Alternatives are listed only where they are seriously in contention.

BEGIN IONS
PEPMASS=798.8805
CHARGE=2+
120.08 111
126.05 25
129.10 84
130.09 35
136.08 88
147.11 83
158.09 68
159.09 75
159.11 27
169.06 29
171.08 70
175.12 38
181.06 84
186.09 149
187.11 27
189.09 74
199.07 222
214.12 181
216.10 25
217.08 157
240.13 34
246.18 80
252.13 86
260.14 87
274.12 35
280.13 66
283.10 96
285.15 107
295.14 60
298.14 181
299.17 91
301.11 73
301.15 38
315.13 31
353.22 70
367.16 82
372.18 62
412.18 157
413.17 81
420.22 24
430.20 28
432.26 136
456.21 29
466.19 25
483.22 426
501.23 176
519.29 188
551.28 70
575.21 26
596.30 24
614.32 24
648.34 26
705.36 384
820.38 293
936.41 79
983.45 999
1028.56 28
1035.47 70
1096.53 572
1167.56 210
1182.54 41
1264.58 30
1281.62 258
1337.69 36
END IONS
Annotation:
147.11,y1
246.18,y2
432.26,y3
519.29,y4
648.34,y5
705.36,y6
820.38,y7
983.45,y8
1096.53,y9
1167.56,y10
1281.62,y11
217.08,b2
430.20,b4
501.23,b5
614.32,b6
129.10,y1-H2O
130.09,y1-NH3
1264.58,y11-NH3
199.07,b2-H2O
298.14,b3-H2O
412.18,b4-H2O
413.17,b4-NH3
483.22,b5-H2O
596.30,b6-H2O
189.09,a2
158.09,internal NA-CO
159.11,internal SV-CO
186.09,internal NA
187.11,internal SV
214.12,internal VN
274.12,internal SW
285.15,internal VNA
299.17,internal NAI
301.15,internal SVN
136.08,Y immonium
159.09,W immonium
What it could be:
* ESVNAIYDGESWVK (confidence 0.99)
Matched intensity: 79%
Order not shown by the fragments: E1-S2

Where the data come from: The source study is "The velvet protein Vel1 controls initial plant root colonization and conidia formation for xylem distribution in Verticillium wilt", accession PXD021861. The sample was prepared from Verticillium dahliae JR2. Experimental condition: strain: JR2; material: mycelium; medium: potato dextrose medium; time: 72 h growth; extract: GFP-Trap affinity pull-down. The proteins underwent trypsin digestion. Measurements were performed with Q Exactive HF as the instrument. These are deconvoluted peaks, so an ion of higher charge, the precursor included, can appear at its 1+ m/z.